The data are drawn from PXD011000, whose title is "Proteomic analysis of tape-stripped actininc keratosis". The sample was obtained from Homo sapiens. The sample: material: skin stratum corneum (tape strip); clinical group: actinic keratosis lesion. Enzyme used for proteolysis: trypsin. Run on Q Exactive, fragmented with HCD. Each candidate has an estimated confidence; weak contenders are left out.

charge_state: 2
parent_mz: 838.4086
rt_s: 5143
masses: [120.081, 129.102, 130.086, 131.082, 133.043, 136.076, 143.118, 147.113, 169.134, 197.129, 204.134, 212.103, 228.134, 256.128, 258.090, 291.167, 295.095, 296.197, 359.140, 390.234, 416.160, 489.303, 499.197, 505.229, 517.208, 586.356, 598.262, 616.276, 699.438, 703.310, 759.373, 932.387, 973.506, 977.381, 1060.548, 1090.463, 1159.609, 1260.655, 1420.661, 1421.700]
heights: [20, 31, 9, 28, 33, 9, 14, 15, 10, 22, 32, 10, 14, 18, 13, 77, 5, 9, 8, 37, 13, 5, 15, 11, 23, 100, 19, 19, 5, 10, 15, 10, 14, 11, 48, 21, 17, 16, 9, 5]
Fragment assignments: y1-18 = 129.102, y1-17 = 130.086, a1 = 131.082, imm. C(cam) = 133.043, y1 = 147.113, PV-28 internal = 169.134, PV internal = 197.129, y2 = 204.134, a2 = 228.134, b2 = 256.128, PC(+57.02) internal = 258.090, y3 = 291.167, PVV internal = 296.197, PC(+57.02)T internal = 359.140, y4 = 390.234, b3 = 416.160, y5 = 489.303, b4-18 = 499.197, b4 = 517.208, y6 = 586.356, b5-18 = 598.262, b5 = 616.276, y7 = 699.438, b6 = 703.310, y14^2 = 759.373, y9 = 973.506, b8 = 977.381, y10 = 1060.548, b9 = 1090.463, y11 = 1159.609, y12 = 1260.655
Putative peptide: (+57.02)-TPC(+57.02)TVSC(+57.02)NIPVVSGK
Probability: 90%
Mods: carbamidomethylation on the N-terminus, carbamidomethylation on C3 and carbamidomethylation on C7
Formula: C69H118N20O24S2
Precursor error: -2.6 ppm
Backbone bonds with an ion: 13 of 14
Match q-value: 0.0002